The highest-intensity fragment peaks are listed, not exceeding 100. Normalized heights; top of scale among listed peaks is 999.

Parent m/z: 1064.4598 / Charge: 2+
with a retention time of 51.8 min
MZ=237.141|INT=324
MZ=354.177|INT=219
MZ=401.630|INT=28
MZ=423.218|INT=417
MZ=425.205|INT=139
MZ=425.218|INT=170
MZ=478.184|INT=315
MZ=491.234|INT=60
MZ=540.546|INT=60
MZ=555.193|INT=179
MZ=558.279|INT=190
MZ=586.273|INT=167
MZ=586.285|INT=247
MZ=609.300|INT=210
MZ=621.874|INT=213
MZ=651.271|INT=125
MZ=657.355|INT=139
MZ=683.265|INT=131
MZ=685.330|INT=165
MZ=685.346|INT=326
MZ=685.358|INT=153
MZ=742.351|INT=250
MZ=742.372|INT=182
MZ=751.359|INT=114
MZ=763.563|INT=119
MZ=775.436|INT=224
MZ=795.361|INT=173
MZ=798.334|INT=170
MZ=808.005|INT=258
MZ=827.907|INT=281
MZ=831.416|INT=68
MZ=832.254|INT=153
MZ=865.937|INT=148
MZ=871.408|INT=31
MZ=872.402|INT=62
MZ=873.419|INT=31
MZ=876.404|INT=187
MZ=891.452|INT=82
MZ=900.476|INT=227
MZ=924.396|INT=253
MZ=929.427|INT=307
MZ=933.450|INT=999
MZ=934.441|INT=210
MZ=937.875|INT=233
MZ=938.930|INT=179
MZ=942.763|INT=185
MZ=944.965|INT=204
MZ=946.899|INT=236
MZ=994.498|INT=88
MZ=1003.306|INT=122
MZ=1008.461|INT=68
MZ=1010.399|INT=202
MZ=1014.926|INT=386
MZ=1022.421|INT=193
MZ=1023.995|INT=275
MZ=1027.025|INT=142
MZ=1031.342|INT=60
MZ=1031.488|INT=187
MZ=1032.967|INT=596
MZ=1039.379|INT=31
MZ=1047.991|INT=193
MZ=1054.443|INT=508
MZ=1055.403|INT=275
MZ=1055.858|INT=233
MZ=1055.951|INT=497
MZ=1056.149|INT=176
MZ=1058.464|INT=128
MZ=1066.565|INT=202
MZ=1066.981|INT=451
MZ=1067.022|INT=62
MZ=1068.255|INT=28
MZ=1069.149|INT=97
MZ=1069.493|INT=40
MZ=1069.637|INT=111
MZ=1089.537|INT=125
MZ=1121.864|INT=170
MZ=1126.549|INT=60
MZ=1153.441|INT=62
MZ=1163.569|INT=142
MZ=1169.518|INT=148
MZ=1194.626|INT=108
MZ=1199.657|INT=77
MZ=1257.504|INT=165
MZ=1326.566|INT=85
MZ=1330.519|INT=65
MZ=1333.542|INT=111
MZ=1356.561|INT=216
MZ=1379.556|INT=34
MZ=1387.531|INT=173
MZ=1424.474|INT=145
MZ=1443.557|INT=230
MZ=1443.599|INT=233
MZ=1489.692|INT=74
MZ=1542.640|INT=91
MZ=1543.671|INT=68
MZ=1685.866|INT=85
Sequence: VHWYVGEGM[Oxidation]EEGEFSEAR
Confidence in the match: very high, 99%
Modified residues: oxidation on M9
Chemical formula: C93H130N24O32S
Theoretical neutral mass: 2126.9004 Da
Explained intensity: 22%
Cleavages seen: 9 of 17
Neutral mass: 2126.905 Da
Specificity: one end was not made by the enzyme
Labelled peaks: precursor-NH3^2 at 1055.951, b3 at 423.218, y17^2 at 1014.926, b5 at 685.346, y8 at 924.396, y16-NH3^2 at 937.875, y13 at 1443.557, y5 at 609.300, a4 at 558.279, b6 at 742.372, y7 at 795.361, b4 at 586.273, y11 at 1257.504, a5 at 657.355, b11 at 1333.542, y14 at 1542.640, b12-CH4SO at 1326.566, b7 at 871.408

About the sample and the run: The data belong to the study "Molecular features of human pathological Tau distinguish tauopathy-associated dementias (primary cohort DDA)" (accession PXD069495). Sample: Homo sapiens. Digestion: trypsin. Spectrometer: timsTOF Pro.